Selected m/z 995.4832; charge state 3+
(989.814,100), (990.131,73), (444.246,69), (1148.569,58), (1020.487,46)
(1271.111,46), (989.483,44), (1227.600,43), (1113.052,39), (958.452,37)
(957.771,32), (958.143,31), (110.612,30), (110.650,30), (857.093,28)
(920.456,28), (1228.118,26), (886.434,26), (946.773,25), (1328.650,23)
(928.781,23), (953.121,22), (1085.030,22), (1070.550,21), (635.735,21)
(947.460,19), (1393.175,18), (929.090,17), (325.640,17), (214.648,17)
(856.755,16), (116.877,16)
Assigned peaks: 444.246 y4; 1070.550 y11; 920.456 y19²⁺; 1020.487 y21²⁺ +AE; 1113.052 y23²⁺ +GK; 1148.569 y24²⁺ +A; 1227.600 y26²⁺ +SA; 928.781 y29³⁺ +ESN; 1271.111 b27²⁺; 989.483 p-H2O³⁺; 989.814 p-NH3³⁺
Top hit: ISESNSAAGKAEGSGRPAEDGESAGPKPAEK (60%)

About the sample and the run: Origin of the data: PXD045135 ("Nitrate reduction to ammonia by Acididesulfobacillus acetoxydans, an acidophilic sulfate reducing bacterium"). The sample was obtained from Acididesulfobacillus acetoxydans. Digestion was done with trypsin. MS2 spectra: HCD, acquired on Orbitrap Exploris 480.